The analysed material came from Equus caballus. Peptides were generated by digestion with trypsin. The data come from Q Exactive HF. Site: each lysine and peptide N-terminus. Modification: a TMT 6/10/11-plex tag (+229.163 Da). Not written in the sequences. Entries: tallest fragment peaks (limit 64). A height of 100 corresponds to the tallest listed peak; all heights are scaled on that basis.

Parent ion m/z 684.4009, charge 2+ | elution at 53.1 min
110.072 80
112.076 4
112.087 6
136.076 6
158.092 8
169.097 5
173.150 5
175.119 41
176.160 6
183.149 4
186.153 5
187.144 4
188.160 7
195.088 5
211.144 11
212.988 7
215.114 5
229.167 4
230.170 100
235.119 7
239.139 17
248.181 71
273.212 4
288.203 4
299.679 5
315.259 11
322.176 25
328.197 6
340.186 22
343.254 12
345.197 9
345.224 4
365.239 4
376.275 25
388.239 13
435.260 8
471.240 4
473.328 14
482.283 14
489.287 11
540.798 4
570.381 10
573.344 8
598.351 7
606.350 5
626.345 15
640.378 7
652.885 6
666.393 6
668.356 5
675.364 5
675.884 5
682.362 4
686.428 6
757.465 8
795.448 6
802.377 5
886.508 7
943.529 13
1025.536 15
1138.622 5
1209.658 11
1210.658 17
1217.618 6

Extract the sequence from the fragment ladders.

The precursor ion (m/z 684.4009, charge 2+) has a neutral mass of 1366.787 Da.

y ladder, read from the C-terminal end, beginning with water plus a proton (19.018):
y1 175.119: +156.101 = R
y2 288.203: +113.084 = L/I
y4 482.283: +194.080 = a mass that would fit G + H
y6 682.362: +200.079 = a mass that would fit A + E, or C + P
y7 795.448: +113.086 = L/I
y9 1025.536: +230.088 = a mass that would fit E + T
Taking the last y ion from MH+ leaves 342.26 = L/I with the terminal +229.16

Stepping through the b ions from the N-terminus, beginning from a proton (1.007):
b1 343.254: +342.247 = L/I with the terminal +229.16
b3 573.344: +230.090 = a mass that would fit E + T, or M + V
b4 686.428: +113.084 = L/I
b5 757.465: +71.037 = A
b6 886.508: +129.043 = E
b7 943.529: +57.021 = G
Difference between MH+ less water and the last b ion: 406.25 = a gap (residues unknown)

Between the cleavages of b 943.529 and y 288.203, by the precursor mass: 137.07 = H

Partial sequence: L[gap 230.090]LAEGHLR. Any L could be I.

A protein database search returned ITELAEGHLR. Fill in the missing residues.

TE weighs 230.090, for the gap of 230.090.
Total: 1366.777 Da calculated, 1366.787 Da from the precursor.

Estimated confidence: highly likely
Ions assigned: 230.170: intact tag | 110.072: immonium H | 175.119: y1 | 1025.536: y9 | 482.283: y4 | 943.529: b7 | 343.254: b1 | 315.259: a1 | 573.344: b3 | 158.092: y1-NH3 | 757.465: b5 | 886.508: b6 | 112.087: immonium R-NH3 | 686.428: b4 | 795.448: y7 | 675.884: parent-NH3++ | 682.362: y6 | 288.203: y2 | 540.798: b8++